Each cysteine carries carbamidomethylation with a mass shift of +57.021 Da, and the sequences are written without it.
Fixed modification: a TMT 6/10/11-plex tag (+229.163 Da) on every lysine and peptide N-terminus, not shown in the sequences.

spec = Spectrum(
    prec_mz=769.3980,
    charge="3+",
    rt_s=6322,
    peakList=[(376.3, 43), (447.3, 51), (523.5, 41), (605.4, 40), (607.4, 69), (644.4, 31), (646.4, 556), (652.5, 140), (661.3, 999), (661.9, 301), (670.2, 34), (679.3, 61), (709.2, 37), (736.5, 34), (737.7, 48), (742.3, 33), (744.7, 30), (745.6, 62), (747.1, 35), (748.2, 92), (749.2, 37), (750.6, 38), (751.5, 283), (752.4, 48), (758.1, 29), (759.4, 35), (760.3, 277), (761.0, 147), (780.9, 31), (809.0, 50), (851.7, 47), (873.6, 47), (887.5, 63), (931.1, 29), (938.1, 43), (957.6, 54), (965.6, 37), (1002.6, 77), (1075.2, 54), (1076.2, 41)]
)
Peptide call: ESLKELEEEAEEEQR
Certainty: 0.90
Modifications: only the fixed ones
Error: +1.3 ppm
Bonds covered: 5 of 14
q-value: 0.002
Source protein: Phosducin-like protein 3 (PDCL3, Q9H2J4)
Residues: 24-38
Order not shown by the fragments: E1-S2, L3-E9, E13-R15
Peak identities:
- y6+, 761.0
- b10++, 809.0
- b11++, 873.6
- y13++, 931.1
- b12++, 938.1

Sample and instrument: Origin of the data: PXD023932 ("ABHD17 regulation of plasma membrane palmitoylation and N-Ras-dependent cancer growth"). Species sampled: Homo sapiens. OCI-AML3 cells treated with inhibitors and metabolically labelled with 17-octadecynoic acid (17-ODYA); click-chemistry enrichment of palmitoylated proteins, digestion, likely isobaric multiplexing; Orbitrap Fusion/Fusion Lumos LC-MS/MS. The sample: strain: OCI-AML3; material: cells. Enzyme: trypsin. Fragmentation = CID. Fragment tolerance: 0.5 m/z.